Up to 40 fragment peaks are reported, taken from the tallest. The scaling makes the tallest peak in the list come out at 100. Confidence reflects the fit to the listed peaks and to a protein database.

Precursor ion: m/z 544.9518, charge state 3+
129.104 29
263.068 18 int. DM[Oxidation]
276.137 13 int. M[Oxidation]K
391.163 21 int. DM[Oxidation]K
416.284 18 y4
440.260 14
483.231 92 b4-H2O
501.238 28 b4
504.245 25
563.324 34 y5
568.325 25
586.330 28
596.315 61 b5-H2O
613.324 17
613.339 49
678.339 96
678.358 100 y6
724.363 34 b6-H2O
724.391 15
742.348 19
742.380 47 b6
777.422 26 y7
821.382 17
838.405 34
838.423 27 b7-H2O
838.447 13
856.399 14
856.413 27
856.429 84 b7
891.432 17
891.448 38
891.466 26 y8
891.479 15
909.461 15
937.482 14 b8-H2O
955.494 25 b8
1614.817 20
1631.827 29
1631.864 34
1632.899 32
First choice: ETRNLQNVDM[Oxidation]KIGV
Match confidence: fairly high, 90%
Modified residues: oxidation on M10
Calculated monoisotopic mass: 1631.8301 Da
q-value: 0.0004
From protein: CD44 antigen (CD44, P16070)
Location: 729-742
Protein's organism: Homo sapiens
Residues whose order the peaks leave open: E1-N4, L5-Q6, K11-V14

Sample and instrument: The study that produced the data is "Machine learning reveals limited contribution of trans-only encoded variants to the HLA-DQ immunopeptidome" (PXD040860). Species sampled: Homo sapiens. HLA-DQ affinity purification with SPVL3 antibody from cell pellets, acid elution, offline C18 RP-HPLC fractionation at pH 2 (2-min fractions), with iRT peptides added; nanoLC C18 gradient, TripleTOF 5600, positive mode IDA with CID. Sample details: run type: fraction series; strain: IHW09090; material: HLA-homozygous B lymphoblastoid cells; medium: RPMI with 15% fetal bovine serum and sodium pyruvate; extract: HLA-DQ-bound peptides (SPVL3 antibody affinity eluate); fraction: RP-HPLC fraction 20. The peptides were measured without protease digestion. Data acquired on TripleTOF 5600.